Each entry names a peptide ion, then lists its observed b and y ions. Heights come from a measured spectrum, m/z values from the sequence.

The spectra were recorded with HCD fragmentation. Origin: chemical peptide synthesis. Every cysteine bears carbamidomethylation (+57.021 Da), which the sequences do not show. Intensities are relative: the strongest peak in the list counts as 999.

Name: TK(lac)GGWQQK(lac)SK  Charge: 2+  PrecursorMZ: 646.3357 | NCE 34
147.113 407 y1
234.145 100 y2
302.171 382 b2
359.193 270 b3
434.261 133 y3
495.754 75 y8(2+)
562.320 114 y4
876.457 134 y6
933.479 164 y7
990.500 999 y8

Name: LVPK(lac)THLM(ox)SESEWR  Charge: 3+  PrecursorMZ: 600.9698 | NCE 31
175.119 269 y1
181.103 15 y2(2+)
213.160 347 b2
310.213 11 b3
361.198 320 y2
397.177 71 y6(2+)
431.263 56 b7(2+)
577.273 142 y4
595.767 81 y9(2+)
646.290 176 y10(2+)
706.315 61 y5
746.348 123 y11(2+)
793.348 313 y6
794.875 999 y12(2+)
940.383 101 y7
1008.555 8 b8
1053.467 77 y8
1190.526 9 y9
1291.574 44 y10

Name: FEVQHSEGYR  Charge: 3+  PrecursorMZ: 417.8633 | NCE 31
175.119 733 y1
277.118 451 b2
321.156 76 b5(2+)
374.672 999 y6(2+)
395.204 191 y3
438.702 190 y7(2+)
488.236 738 y8(2+)
524.246 207 y4
552.757 378 y9(2+)
611.278 817 y5
748.337 599 y6
876.396 172 y7

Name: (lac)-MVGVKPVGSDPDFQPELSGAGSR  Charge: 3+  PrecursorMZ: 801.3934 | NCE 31
175.119 180 y1
204.069 75 b1
262.151 12 y2
303.137 94 b2
319.172 61 y3
360.159 340 b3
390.210 26 y4
437.225 263 y9(2+)
447.231 97 y5
459.227 133 b4
521.766 8 b10(2+)
534.263 213 y6
647.347 248 y7
684.375 19 b6
765.369 34 b14(2+)
776.390 95 y8
810.368 8 y16(2+)
840.465 12 b8
873.442 999 y9
878.417 7 b16(2+)
927.497 1 b9
978.475 13 b18(2+)
1001.501 130 y10
1042.504 228 b20(2+)
1042.524 228 b10
1050.521 14 y21(2+)
1114.531 1 b22(2+)
1148.569 120 y11
1254.604 150 b12
1401.672 18 b13
1529.730 15 b14
1619.730 6 y16

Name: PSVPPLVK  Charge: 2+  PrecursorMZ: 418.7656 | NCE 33
147.113 191 y1
185.092 244 b2
246.181 77 y2
277.189 26 y5(2+)
284.160 38 b3
359.265 22 y3
381.213 87 b4
456.318 175 y4
478.266 31 b5
553.371 999 y5
591.350 70 b6
652.439 73 y6
739.471 168 y7

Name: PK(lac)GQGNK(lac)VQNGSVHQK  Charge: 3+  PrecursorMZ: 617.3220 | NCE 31
138.089 103 y2(2+)
147.113 999 y1
275.171 545 y2
298.176 25 b2
355.198 7 b3
412.230 98 y3
427.722 261 b7(2+)
449.230 8 y8(2+)
483.256 34 b4
498.765 4 y9(2+)
540.278 39 b5
598.331 6 y5
626.818 9 b11(2+)
654.321 44 b6
655.352 83 y6
769.395 81 y7
852.427 19 b15(2+)
854.437 61 b7
876.953 4 y15(2+)
897.454 71 y8
996.522 19 y9

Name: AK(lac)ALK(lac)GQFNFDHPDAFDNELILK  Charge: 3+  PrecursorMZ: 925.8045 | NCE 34
147.113 365 y1
187.144 112 y3(2+)
260.197 426 y2
272.160 883 b2
343.198 999 b3
373.281 101 y3
456.282 116 b4
656.398 234 b5
729.451 130 y6
1160.566 148 y19(2+)
1274.663 279 y11
1411.722 182 y12

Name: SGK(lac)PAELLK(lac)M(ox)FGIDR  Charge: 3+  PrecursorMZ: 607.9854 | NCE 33
145.061 10 b2
173.092 13 b3(2+)
175.119 359 y1
290.146 76 y2
304.164 21 y5(2+)
345.177 303 b3
403.230 38 y3
442.230 17 b4
460.251 198 y4
477.739 66 y7(2+)
513.267 15 b5
534.281 18 y8(2+)
607.320 999 y5
608.318 416 b10(2+)
642.309 77 b6
739.390 30 y12(2+)
754.355 210 y6
755.393 71 b7
868.477 53 b8
954.471 184 y7
1067.555 73 y8
1180.639 30 y9

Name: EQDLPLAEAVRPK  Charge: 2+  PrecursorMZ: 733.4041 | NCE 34
147.113 41 y1
244.166 30 y2
258.108 55 b2
373.135 172 b3
400.267 32 y3
442.272 8 y8(2+)
486.219 17 b4
490.798 109 y9(2+)
499.335 25 y4
547.340 17 y10(2+)
570.372 82 y5
583.272 7 b5
699.415 90 y6
770.452 195 y7
883.536 87 y8
980.589 999 y9
1093.673 61 y10
1208.700 117 y11
1222.643 15 b11

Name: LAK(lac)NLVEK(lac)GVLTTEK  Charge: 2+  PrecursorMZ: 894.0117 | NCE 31
147.113 458 y1
185.128 74 b2
276.155 117 y2
374.216 18 y7(2+)
377.203 212 y3
385.245 917 b3
478.251 234 y4
499.287 470 b4
591.335 250 y5
612.372 212 b5
655.390 23 b11(2+)
690.403 11 y6
711.440 77 b6
747.425 725 y7
756.438 24 b13(2+)
840.483 35 b7
947.541 410 y8
1076.583 999 y9
1175.652 535 y10
1309.773 21 b11
1402.779 604 y12